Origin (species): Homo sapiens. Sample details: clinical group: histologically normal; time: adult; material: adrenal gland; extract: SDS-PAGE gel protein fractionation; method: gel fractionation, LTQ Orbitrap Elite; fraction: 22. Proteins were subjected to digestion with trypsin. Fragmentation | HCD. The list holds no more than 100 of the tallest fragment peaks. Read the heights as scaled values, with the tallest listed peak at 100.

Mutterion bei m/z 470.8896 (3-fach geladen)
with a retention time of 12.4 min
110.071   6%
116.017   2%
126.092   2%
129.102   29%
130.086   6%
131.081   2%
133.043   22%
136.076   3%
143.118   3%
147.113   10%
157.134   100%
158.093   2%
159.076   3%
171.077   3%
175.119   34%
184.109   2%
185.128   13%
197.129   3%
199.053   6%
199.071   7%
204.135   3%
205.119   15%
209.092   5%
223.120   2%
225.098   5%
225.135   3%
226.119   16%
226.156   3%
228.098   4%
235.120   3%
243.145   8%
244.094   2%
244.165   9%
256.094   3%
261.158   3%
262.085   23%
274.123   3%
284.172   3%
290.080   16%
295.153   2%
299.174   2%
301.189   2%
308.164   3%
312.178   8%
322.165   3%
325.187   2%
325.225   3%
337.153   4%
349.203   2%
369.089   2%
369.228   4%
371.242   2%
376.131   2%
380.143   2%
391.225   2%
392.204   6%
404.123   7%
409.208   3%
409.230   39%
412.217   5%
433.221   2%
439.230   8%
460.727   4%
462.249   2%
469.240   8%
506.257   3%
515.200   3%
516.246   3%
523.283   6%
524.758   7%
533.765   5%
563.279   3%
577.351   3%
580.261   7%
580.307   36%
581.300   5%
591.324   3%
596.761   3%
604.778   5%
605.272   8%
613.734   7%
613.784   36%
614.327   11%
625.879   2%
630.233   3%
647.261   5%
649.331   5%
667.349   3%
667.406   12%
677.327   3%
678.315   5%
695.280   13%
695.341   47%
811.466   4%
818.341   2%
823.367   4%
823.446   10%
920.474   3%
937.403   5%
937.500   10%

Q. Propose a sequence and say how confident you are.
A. AIC[+57.0215]ENKN[+0.9840]GNPHR [probable, 90%]

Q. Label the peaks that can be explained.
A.
a2 157.13
y3 409.23
y1 175.12
imm. C(cam) 133.04
y3^2 205.12
b2 185.13
y2 312.18
y8^2 469.24
y9-18^2 524.76
internal-C[+57.0215]EN 404.12
imm. H 110.07
y4 523.28
y3-17 392.20
y7^2 412.22
y9^2 533.77
y8-17^2 460.73
y4-17 506.26
y2-17 295.15
y1-17 158.09

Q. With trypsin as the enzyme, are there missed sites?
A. Total missed: 1 (after K6).

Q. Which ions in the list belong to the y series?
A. y1, y2, y3, y4, y7, y8 and y9.

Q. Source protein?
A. Angiogenin (ANG, P03950), residues 79 to 90.